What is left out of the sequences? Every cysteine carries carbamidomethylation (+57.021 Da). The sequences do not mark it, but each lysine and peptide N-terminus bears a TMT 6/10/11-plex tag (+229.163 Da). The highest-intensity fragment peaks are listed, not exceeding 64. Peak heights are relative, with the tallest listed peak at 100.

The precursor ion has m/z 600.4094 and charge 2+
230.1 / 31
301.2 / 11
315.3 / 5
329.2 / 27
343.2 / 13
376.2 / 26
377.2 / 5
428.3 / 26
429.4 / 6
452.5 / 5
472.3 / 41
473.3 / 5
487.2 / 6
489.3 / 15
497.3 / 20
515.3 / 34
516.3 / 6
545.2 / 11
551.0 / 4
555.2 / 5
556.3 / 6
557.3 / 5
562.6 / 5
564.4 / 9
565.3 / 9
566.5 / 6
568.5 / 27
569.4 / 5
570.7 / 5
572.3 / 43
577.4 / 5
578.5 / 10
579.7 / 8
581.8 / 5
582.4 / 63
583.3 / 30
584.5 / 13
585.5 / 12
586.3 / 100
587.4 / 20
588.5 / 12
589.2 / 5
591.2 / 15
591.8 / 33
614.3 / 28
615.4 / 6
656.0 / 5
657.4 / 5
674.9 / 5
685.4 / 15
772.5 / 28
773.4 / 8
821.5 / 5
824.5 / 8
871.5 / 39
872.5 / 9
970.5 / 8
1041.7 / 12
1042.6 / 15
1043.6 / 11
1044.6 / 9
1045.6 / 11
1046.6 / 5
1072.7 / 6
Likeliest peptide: VVSVPLK 99%
Error: -1.0 ppm
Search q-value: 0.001
Protein: WD repeat domain 17 (Wdr17, E9Q271)
Location: 1196-1202
Taxon: Mus musculus
Order not fixed by the main ion series: none
Fragment ions: a1+ 301.2; b1+ 329.2; y4++ 343.2; y1+ 376.2; y1+ isotope 377.2; b2+ 428.3; b2+ isotope 429.4; y2-NH3+ 472.3; y2-NH3+ isotope 473.3; a3+ 487.2; y2+ 489.3; b3-H2O+ 497.3; b3+ 515.3; b3+ isotope 516.3; y3+ 586.3; y3+ isotope 587.4; p-H2O++ 591.8; b4+ 614.3; b4+ isotope 615.4; y4+ 685.4; y5+ 772.5; y5+ isotope 773.4; b6+ 824.5; y6+ 871.5; y6+ isotope 872.5

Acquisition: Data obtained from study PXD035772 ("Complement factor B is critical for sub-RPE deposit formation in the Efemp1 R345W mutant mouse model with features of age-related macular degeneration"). Biological source: Mus musculus. Protease for the digest: trypsin. Peptides were fragmented with CID and the spectra were recorded on Orbitrap Fusion Lumos. Expect fragment mass errors of up to 0.5 m/z.